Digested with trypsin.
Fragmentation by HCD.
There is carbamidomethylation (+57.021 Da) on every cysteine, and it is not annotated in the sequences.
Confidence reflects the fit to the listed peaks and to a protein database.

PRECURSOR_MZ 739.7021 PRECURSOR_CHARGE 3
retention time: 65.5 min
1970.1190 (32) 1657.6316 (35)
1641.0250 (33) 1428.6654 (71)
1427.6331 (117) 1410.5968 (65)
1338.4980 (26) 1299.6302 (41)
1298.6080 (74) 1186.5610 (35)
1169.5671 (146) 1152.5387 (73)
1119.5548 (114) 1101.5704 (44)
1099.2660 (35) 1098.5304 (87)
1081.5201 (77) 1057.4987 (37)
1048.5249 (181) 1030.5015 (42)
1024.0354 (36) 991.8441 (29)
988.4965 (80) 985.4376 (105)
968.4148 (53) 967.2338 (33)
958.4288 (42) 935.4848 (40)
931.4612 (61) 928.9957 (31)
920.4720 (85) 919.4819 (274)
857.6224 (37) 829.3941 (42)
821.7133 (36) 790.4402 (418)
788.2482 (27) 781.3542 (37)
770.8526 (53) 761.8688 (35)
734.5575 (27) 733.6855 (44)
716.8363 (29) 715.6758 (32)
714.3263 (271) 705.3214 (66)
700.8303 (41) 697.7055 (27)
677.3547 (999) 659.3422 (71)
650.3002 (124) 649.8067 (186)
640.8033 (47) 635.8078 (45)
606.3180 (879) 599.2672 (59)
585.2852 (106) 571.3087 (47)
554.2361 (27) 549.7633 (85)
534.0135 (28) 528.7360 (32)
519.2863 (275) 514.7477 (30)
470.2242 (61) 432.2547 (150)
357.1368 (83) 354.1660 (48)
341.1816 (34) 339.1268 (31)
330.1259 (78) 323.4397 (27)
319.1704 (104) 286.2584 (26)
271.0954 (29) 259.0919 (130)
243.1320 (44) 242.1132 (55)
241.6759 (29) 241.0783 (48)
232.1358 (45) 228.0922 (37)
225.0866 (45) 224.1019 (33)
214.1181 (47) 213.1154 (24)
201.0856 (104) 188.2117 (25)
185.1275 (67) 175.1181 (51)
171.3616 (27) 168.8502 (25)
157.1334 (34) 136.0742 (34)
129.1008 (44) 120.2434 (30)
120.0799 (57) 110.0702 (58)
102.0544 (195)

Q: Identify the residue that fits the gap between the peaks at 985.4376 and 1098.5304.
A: Here the gap is 113.0928, a match for leucine or isoleucine (L/I) with its residue mass of 113.0841.

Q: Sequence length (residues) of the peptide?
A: It contains 20 residues.

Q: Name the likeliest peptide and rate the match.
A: (ac)-QADLEKEELAEELASSLSGR
Certainty: very high

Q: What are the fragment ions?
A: {"175.1181": "y1", "319.1704": "y3", "432.2547": "y4", "519.2863": "y5", "606.3180": "y6", "677.3547": "y7", "790.4402": "y8", "919.4819": "y9", "1048.5249": "y10", "1119.5548": "y11", "988.4965": "y18^2", "242.1132": "b2", "357.1368": "b3", "470.2242": "b4", "599.2672": "b5", "985.4376": "b8", "1098.5304": "b9", "549.7633": "b9^2", "1169.5671": "b10", "585.2852": "b10^2", "1298.6080": "b11", "649.8067": "b11^2", "1427.6331": "b12", "714.3263": "b12^2", "659.3422": "y7-H2O", "1030.5015": "y10-H2O", "224.1019": "b2-H2O", "225.0866": "b2-NH3", "339.1268": "b3-H2O", "968.4148": "b8-NH3", "1152.5387": "b10-NH3", "640.8033": "b11-H2O^2", "705.3214": "b12-H2O^2", "761.8688": "b13-H2O^2", "214.1181": "a2", "733.6855": "precursor-H2O^3", "157.1334": "internal-LA-CO", "185.1275": "internal-LA", "201.0856": "internal-AE", "243.1320": "internal-LE", "259.0919": "internal-EE", "330.1259": "internal-AEE", "102.0544": "Imm-E"}

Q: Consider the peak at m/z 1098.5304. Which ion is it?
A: The ion b9 gives the peak at m/z 1098.5304; it corresponds to the first 9 residues (QADLEKEEL), charge 1+.

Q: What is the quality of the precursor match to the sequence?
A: The m/z should be 739.7009 in theory, so the error is +1.6 ppm.

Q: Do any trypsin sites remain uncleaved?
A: No cut occurred after K6, so the count is 1.